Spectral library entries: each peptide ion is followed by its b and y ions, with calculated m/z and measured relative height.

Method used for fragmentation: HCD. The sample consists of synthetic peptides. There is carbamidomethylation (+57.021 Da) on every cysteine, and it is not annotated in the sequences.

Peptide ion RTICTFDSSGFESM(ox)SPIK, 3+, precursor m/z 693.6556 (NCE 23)
147.113 0.230 <y1>
260.197 0.060 <y2>
357.250 0.080 <y3>
371.240 0.090 <b3>
444.282 0.180 <y4>
447.711 0.100 <b7^2>
477.734 0.260 <y8^2>
491.227 0.100 <b8^2>
506.244 0.070 <y9^2>
531.271 0.180 <b4>
549.760 0.170 <y10^2>
591.317 0.170 <y5>
593.276 0.090 <y11^2>
632.318 0.330 <b5>
636.788 0.100 <b11^2>
678.349 1.000 <y6>
701.309 0.180 <b12^2>
779.387 0.240 <b6>
807.392 0.950 <y7>
894.414 0.440 <b7>
954.460 0.500 <y8>
981.446 0.290 <b8>
1011.482 0.660 <y9>
1068.478 0.240 <b9>
1098.514 0.220 <y10>
1125.499 0.560 <b10>
1185.546 0.100 <y11>
1300.573 0.080 <y12>

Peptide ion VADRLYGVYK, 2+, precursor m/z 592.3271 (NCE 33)
147.113 0.570 <y1>
171.113 0.030 <b2>
286.140 0.020 <b3>
310.176 0.570 <y2>
388.208 0.020 <b7^2>
409.245 0.030 <y3>
442.241 0.110 <b4>
449.761 0.080 <y7^2>
466.266 0.080 <y4>
507.274 0.010 <y8^2>
542.793 0.060 <y9^2>
555.325 0.040 <b5>
629.329 0.030 <y5>
718.388 0.090 <b6>
742.413 0.020 <y6>
775.410 0.790 <b7>
874.478 1.000 <b8>
898.515 0.020 <y7>
1013.541 0.060 <y8>
1037.542 0.300 <b9>
1084.579 0.080 <y9>

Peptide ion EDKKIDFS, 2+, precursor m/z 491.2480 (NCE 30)
106.050 0.587 <y1>
245.077 0.095 <b2>
253.118 1.000 <y2>
365.193 0.143 <b6^2>
368.145 0.032 <y3>
369.213 0.476 <y6^2>
373.172 0.111 <b3>
426.727 0.540 <y7^2>
438.727 0.476 <b7^2>
481.229 0.032 <y4>
501.267 0.095 <b4>
609.324 0.302 <y5>
614.351 0.175 <b5>
729.378 0.270 <b6>
737.419 0.254 <y6>
852.446 0.095 <y7>
876.446 0.079 <b7>

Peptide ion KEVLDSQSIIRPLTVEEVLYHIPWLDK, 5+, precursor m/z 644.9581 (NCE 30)
147.113 0.323 <y1>
258.145 0.097 <b2>
262.140 0.258 <y2>
357.213 0.290 <b3>
375.224 0.161 <y3>
444.227 0.032 <b8^2>
454.753 0.161 <y7^2>
470.297 0.290 <b4>
536.285 0.161 <y8^2>
561.303 0.097 <y4>
585.324 0.677 <b5>
592.827 0.258 <y9^2>
635.362 0.032 <b11^2>
642.361 0.226 <y10^2>
658.356 1.000 <y5>
672.356 0.290 <b6>
703.389 0.097 <y17^3>
706.882 0.226 <y11^2>
741.084 0.581 <y18^3>
771.404 0.548 <y12^2>
778.779 0.323 <y19^3>
790.954 0.194 <b14^2>
800.415 0.161 <b7>
807.790 0.839 <y20^3>
820.938 0.032 <y13^2>
840.488 0.129 <b15^2>
871.462 0.097 <y14^2>
887.447 0.161 <b8>
908.499 0.323 <y7>
1071.562 0.226 <y8>
1184.646 0.097 <y9>

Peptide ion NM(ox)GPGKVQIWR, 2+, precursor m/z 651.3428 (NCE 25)
175.119 0.300 <y1>
262.086 0.590 <b2>
319.107 0.180 <b3>
361.198 0.250 <y2>
473.181 0.040 <b5>
474.282 0.170 <y3>
492.293 0.220 <y8^2>
520.804 1.000 <y9^2>
594.321 0.490 <y10^2>
601.276 0.050 <b6>
602.341 0.520 <y4>
700.345 0.090 <b7>
701.409 0.560 <y5>
828.403 0.090 <b8>
829.504 0.080 <y6>
886.526 0.050 <y7>
941.487 0.160 <b9>
983.578 0.520 <y8>
1040.600 0.980 <y9>
1127.567 0.080 <b10>

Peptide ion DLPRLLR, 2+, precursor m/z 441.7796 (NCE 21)
175.119 0.060 <y1>
229.118 0.020 <b2>
327.724 0.080 <y5^2>
384.266 1.000 <y6^2>
708.440 0.040 <b6>

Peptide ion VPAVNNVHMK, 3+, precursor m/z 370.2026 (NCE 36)
147.113 0.364 <y1>
197.128 0.091 <b2>
208.110 0.065 <y3^2>
257.644 0.026 <y4^2>
268.166 0.377 <b3>
278.153 0.571 <y2>
371.687 0.039 <y6^2>
415.212 1.000 <y3>
456.740 0.026 <y8^2>
514.281 0.169 <y4>
595.320 0.117 <b6>
628.324 0.182 <y5>
742.366 0.506 <y6>
841.435 0.117 <y7>
912.472 0.078 <y8>

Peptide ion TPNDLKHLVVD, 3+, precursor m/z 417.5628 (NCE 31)
134.045 1.000 <y1>
199.108 0.240 <b2>
233.113 0.740 <y2>
403.711 0.330 <b7^2>
412.255 0.030 <y7^2>
428.178 0.240 <b4>
445.266 0.820 <y4>
460.253 0.990 <b8^2>
509.788 0.540 <b9^2>
526.790 0.040 <y9^2>
541.262 0.070 <b5>
559.322 0.030 <b10^2>
575.317 0.180 <y10^2>
582.325 0.040 <y5>
669.357 0.050 <b6>
710.420 0.040 <y6>
806.416 0.040 <b7>
1018.568 0.020 <b9>

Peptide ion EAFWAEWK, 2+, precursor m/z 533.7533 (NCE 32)
147.113 0.150 <y1>
201.087 0.240 <b2>
333.192 0.710 <y2>
348.155 0.040 <b3>
360.179 0.030 <y5^2>
433.713 0.050 <y6^2>
462.235 0.170 <y3>
533.272 1.000 <y4>
605.272 0.010 <b5>
719.351 0.600 <y5>
866.420 0.250 <y6>
937.457 0.040 <y7>

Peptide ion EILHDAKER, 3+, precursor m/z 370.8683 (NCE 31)
175.119 0.130 <y1>
216.632 0.090 <y3^2>
243.134 0.020 <b2>
252.150 0.500 <y4^2>
304.162 0.370 <y2>
309.664 0.080 <y5^2>
378.193 1.000 <y6^2>
432.257 0.180 <y3>
434.735 0.330 <y7^2>
491.277 0.020 <y8^2>
503.294 0.180 <y4>
618.321 0.440 <y5>
755.379 0.050 <y6>

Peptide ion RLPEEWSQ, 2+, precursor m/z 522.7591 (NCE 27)
147.076 0.840 <y1>
234.108 0.960 <y2>
270.192 0.200 <b2>
406.208 0.070 <b6^2>
420.188 0.080 <y3>
496.288 0.140 <b4>
625.330 0.840 <b5>
775.326 0.080 <y6>
811.410 1.000 <b6>
898.442 0.970 <b7>